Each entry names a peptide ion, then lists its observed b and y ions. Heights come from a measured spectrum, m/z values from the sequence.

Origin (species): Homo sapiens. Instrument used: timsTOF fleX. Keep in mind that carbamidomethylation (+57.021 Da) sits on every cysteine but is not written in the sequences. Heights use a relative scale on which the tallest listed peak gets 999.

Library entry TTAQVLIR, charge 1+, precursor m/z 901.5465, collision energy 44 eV
401.287|999 y3
500.355|500 y4
501.267|364 b5
614.351|669 b6
699.451|525 y6
727.435|432 b7

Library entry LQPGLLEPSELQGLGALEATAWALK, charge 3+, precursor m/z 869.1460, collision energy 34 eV
331.234|671 y3
588.350|643 y5
622.392|506 b6
689.398|999 y6
751.435|753 b7
760.435|123 y7
889.478|739 y8
928.002|917 y18(2+)
1002.562|520 y9
1073.599|725 y10
1475.810|657 b14

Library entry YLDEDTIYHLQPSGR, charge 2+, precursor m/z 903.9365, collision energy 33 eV
416.225|599 y4
544.284|716 y5
657.368|882 y6
850.383|999 b7
957.490|999 y8
1070.574|400 y9
1263.589|749 b10

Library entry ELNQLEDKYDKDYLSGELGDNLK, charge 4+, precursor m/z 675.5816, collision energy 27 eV
489.267|701 y4
546.288|999 y5
659.372|701 y6
788.415|738 y7
845.436|214 y8
884.425|880 b14(2+)
932.468|262 y9
1020.973|666 b17(2+)

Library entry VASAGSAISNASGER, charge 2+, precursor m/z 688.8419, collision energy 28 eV
361.183|999 y3
448.215|742 y4
544.273|742 b7
633.295|539 y6
657.357|495 b8
720.327|981 y7
744.389|813 b9
833.411|592 y8
858.432|416 b10
904.448|239 y9
929.469|265 b11
991.480|610 y10
1016.501|442 b12
1048.502|504 y11
1119.539|380 y12
1206.571|362 y13

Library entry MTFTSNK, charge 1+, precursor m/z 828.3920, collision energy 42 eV
261.156|442 y2
380.164|304 b3
449.235|507 y4
481.212|680 b4
596.304|999 y5
682.286|485 b6
697.352|449 y6

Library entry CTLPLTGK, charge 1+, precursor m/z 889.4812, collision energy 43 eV
305.182|610 y3
375.170|739 b3
418.266|389 y4
515.319|999 y5
585.307|244 b5
628.403|435 y6
686.354|579 b6
743.376|320 b7

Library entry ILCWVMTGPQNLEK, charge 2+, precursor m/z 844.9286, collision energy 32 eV
387.206|544 b3
503.282|335 y4
573.285|449 b4
631.341|353 y5
672.354|999 b5
728.394|293 y6
785.415|269 y7
803.394|592 b6
886.463|431 y8
904.442|263 b7
961.463|155 b8
1017.503|180 y9
1116.572|257 y10
1186.575|245 b10
1302.651|275 y11

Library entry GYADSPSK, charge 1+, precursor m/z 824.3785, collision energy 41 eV
331.198|999 y3
418.230|815 y4
494.188|868 b5
533.257|289 y5
591.241|670 b6
604.294|933 y6
678.273|486 b7
767.357|907 y7

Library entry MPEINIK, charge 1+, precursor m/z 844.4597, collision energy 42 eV
229.101|799 b2
358.143|341 b3
374.240|508 y3
471.227|524 b4
487.324|541 y4
585.270|999 b5
616.366|416 y5
698.354|774 b6
713.419|158 y6